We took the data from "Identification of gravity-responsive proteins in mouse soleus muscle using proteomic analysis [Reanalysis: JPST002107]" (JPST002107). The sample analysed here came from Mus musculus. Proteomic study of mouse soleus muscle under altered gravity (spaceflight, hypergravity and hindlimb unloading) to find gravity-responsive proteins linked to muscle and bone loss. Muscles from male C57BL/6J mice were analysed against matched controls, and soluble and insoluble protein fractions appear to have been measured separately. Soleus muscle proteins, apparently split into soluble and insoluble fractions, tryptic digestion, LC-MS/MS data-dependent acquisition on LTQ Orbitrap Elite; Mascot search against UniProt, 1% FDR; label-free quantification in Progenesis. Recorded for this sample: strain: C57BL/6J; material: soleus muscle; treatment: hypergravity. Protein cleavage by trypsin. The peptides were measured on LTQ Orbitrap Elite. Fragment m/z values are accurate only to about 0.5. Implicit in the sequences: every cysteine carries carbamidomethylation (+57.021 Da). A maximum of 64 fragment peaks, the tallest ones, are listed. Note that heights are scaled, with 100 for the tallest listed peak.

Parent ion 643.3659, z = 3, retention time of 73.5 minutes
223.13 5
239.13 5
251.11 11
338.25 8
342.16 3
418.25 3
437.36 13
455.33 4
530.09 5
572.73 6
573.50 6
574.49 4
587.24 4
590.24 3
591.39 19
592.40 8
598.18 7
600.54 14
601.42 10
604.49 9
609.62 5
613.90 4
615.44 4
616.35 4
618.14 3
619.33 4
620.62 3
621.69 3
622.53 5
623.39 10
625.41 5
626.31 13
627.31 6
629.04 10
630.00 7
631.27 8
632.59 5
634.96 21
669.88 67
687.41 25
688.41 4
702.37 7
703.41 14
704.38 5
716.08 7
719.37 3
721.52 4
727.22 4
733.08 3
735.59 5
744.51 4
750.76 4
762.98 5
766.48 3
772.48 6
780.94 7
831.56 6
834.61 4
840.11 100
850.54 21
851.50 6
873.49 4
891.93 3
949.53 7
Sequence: HLPKDPMFKLVAQLYK (near certain)
Formula: C92H146N22O21S; Calculated monoisotopic mass: 1927.0754 Da; Mass error: +0.3 ppm; Matched intensity: 24%; Cleavages seen: 4 of 15; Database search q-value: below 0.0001; Precursor neutral mass: 1927.076 Da; Order taken from the database: H1-L2, P3-D5, P6-K9, V11-K16
Assignments: a2 = 223.13; b2 = 251.11; b5 = 591.39; b5 13C = 592.40; b10 2+ = 604.49; y11 2+ = 669.88; y6-H2O = 703.41; y6 = 721.52; y7 = 834.61